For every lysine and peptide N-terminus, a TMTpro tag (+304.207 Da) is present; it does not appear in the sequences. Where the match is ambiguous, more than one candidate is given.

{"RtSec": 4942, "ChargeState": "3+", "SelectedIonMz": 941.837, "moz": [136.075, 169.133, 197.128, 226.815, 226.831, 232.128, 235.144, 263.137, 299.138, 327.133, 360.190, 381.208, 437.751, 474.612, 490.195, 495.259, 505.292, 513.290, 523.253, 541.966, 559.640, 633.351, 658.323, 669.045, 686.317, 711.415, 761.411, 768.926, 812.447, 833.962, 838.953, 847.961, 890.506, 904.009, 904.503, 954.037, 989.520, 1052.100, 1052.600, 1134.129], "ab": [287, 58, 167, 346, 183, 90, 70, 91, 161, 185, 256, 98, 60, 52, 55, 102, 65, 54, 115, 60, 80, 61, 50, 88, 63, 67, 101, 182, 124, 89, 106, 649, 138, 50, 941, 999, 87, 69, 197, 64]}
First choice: AEQQLDKDSAIVPVYYYVN (prob. 99%)
Modifications: only the fixed ones
Elemental formula: C117[13C]14H201N25[15N]4O39
Monoisotopic mass: 2822.4988 Da
Matched intensity: 75%
Bond coverage: 12 of 18
Specificity: one end was not made by the enzyme
Residues whose order the peaks leave open: A1-E2, L5-D6, P13-V14, V18-N19
Ions assigned: 136.075 (Y immonium), 169.133 (internal-VP-CO), 197.128 (internal-VP), 232.128 (y2), 235.144 (internal-VY-CO), 263.137 (internal-VY), 299.138 (internal-YY-CO), 327.133 (internal-YY), 360.190 (internal-PVY), 490.195 (internal-YYY), 505.292 (b2), 523.253 (internal-PVYY), 633.351 (b3), 686.317 (internal-PVYYY), 711.415 (b7 2+), 761.411 (b4), 768.926 (b8 2+), 812.447 (b9 2+), 838.953 (b10-H2O 2+), 847.961 (b10 2+), 904.503 (b11 2+), 954.037 (b12 2+), 989.520 (b6), 1052.100 (b14 2+)

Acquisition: For digestion, trypsin was used. Spectra from Orbitrap Fusion Lumos.